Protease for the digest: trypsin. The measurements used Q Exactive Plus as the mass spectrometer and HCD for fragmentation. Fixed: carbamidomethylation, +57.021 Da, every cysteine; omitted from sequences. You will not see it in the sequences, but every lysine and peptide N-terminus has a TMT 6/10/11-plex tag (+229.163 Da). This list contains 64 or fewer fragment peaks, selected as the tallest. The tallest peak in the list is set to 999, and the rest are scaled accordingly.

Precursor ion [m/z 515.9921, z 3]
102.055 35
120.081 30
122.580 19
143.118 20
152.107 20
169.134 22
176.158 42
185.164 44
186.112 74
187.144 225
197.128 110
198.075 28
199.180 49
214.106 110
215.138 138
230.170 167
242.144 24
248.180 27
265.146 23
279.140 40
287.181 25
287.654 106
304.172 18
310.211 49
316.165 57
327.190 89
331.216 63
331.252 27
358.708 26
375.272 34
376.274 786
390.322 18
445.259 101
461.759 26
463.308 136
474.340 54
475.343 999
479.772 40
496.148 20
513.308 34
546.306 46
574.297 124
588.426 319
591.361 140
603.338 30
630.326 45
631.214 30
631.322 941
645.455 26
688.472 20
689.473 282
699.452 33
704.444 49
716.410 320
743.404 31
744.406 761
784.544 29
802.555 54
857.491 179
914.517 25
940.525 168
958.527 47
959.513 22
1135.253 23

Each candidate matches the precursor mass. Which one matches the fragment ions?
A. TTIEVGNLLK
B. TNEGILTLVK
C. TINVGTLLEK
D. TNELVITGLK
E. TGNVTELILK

(B)
Tally of matched b and y ions: 2 for A, 11 for B, 2 for C, 4 for D and 2 for E.

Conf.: confident
Marked peaks:
376.274,y1+ +K
475.343,y2+ +V
588.426,y3+ +L
689.473,y4+ +T
802.555,y5+ +L
331.216,b1+ +T
445.259,b2+ +N
574.297,b3+ +E
631.322,b4+ +G
744.406,b5+ +I
857.491,b6+ +L
784.544,y5-H2O+
940.525,b7-H2O+
546.306,a3+
716.410,a5+
187.144,internal LT-CO
197.128,internal LT-H2O
215.138,internal LT
102.055,immonium E
230.170,intact tag